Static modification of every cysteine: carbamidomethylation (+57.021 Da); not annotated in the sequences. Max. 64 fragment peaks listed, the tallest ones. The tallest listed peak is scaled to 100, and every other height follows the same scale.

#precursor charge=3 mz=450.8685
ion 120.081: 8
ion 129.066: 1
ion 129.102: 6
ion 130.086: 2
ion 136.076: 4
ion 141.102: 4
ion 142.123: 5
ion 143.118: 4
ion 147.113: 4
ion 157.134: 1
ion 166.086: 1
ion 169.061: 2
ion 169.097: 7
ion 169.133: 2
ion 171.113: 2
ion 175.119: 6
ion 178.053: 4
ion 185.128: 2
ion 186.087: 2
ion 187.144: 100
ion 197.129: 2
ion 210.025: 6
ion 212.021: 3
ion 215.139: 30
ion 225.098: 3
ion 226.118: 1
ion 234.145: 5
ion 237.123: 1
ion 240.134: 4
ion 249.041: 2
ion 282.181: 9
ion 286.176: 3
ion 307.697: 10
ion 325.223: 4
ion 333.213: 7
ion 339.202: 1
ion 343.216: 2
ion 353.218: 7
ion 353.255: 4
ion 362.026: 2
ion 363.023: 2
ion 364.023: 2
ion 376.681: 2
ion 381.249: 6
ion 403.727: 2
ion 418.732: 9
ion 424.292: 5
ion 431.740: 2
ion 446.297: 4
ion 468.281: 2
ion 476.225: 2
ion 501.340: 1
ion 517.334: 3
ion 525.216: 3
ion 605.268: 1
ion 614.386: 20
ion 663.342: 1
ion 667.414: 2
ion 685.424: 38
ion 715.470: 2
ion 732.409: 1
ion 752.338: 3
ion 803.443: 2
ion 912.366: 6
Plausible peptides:
1) LTSHCFEWDR | confident, 99%
PTMs: only the fixed ones
Elemental formula: C59H83N17O18S
Share of listed intensity explained: 41%
Bonds covered: 7 of 9
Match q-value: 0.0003
Source protein: Disks large-associated protein 5 (DLGAP5, Q15398)
Precursor neutral mass: 1349.584 Da
Stretches of unproven order: L1-T2, W8-D9
Assigned peaks: {"a2": 187.144, "b2": 215.139, "imm F": 120.081, "y1": 175.119, "y6": 912.366, "y7++": 525.216, "y5": 752.338, "int(SH)": 225.098, "y3": 476.225, "b2-H2O": 197.129, "y4": 605.268}
Likely interfering peptide: TIAPALVSK (2+, m/z 450.28): y1 147.113, y2 234.145, b3 286.176, y3 333.213, y4 446.297, y5 517.334, y6 614.386, y7 685.424

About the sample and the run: The biological material was derived from Homo sapiens. The sample: material: oocyte (single cell); time: metaphase II; treatment: in vitro maturation. The peptides come from proteins digested with trypsin. Acquisition details: instrument Q Exactive HF, fragmentation HCD.